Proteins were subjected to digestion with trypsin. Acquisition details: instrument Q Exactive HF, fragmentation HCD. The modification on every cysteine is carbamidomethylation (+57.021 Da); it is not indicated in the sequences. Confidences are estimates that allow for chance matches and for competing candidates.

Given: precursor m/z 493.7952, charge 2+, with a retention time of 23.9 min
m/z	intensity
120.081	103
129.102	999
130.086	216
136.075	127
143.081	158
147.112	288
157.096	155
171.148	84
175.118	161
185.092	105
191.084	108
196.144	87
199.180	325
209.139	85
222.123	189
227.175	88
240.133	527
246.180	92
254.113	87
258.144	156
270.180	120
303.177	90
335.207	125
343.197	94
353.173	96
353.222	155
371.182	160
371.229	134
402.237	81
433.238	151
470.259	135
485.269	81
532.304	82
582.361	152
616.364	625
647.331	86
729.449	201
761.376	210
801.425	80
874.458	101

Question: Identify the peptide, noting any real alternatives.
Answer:
  EKLPSSVVK (95%)

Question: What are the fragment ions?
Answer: 147.112 [y1]; 246.180 [y2]; 616.364 [y6]; 729.449 [y7]; 258.144 [b2]; 371.229 [b3]; 129.102 [y1-H2O]; 130.086 [y1-NH3]; 240.133 [b2-H2O]; 470.259 [internal PSSVV]
Looks chimeric with: ILNDVSQAK, charge 2, m/z 494.27; its peaks: 227.175 [b2]; 433.238 [y4]; 532.304 [y5]; 647.331 [y6]; 761.376 [y7]; 874.458 [y8]